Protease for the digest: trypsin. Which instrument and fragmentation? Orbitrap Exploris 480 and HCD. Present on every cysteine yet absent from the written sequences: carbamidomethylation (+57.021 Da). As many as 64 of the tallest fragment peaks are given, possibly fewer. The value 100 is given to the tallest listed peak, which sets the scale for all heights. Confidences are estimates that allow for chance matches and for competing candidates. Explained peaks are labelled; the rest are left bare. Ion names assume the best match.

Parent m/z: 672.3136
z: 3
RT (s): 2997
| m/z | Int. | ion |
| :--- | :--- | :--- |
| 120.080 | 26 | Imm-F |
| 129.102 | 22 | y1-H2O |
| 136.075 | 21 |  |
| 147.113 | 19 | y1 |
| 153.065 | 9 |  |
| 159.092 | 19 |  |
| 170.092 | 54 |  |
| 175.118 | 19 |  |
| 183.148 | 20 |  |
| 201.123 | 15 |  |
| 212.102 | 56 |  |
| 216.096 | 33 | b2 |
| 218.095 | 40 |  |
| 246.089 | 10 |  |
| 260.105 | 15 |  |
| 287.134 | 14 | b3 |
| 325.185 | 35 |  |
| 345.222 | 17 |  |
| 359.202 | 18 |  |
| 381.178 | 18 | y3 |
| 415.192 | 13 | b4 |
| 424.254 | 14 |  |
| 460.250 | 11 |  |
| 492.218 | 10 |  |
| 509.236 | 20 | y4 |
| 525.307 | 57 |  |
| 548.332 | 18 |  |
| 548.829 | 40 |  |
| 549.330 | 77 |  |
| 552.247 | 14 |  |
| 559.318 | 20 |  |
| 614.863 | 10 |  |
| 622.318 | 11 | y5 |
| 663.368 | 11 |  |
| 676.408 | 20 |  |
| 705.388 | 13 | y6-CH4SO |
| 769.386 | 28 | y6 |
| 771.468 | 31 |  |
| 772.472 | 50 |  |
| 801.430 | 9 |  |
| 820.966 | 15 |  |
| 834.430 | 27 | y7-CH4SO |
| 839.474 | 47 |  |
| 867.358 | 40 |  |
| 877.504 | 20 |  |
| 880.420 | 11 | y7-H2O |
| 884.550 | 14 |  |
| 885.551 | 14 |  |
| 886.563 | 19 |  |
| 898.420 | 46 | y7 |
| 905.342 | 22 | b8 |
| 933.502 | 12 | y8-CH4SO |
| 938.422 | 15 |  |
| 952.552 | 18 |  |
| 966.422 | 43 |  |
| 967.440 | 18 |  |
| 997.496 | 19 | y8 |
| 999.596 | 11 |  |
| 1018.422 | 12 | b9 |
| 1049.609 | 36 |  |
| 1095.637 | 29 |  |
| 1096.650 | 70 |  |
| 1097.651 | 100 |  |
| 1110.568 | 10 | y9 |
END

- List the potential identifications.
  SQAQSCENLVEFLQSM[Oxidation]K (very high, 99%)